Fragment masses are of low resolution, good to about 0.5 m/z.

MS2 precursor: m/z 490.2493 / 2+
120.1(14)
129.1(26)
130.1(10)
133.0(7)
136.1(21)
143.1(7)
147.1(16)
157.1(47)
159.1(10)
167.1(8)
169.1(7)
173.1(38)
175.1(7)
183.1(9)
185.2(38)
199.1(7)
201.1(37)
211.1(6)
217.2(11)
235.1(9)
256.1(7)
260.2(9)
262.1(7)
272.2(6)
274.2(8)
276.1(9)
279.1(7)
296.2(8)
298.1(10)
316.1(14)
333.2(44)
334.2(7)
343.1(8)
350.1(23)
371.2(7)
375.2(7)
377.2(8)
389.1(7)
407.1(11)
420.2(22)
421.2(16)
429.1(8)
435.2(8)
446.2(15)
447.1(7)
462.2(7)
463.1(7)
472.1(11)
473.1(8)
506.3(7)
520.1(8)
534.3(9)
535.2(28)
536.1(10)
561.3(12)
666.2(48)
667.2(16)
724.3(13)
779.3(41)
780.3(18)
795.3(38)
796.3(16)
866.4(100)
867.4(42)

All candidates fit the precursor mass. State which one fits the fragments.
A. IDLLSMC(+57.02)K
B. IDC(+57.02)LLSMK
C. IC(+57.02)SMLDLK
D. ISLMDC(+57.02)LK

ISLMDC(+57.02)LK, labeled D.

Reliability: 99%
Fragment annotation: {"y1-18": 129.1, "y1": 147.1, "a2": 173.1, "b2-18": 183.1, "b2": 201.1, "y2": 260.2, "b3-18": 296.2, "y3": 420.2, "y4": 535.2, "y4 iso1": 536.1, "y5": 666.2, "y5 iso1": 667.2, "y6": 779.3, "y6 iso1": 780.3, "y7": 866.4, "y7 iso1": 867.4}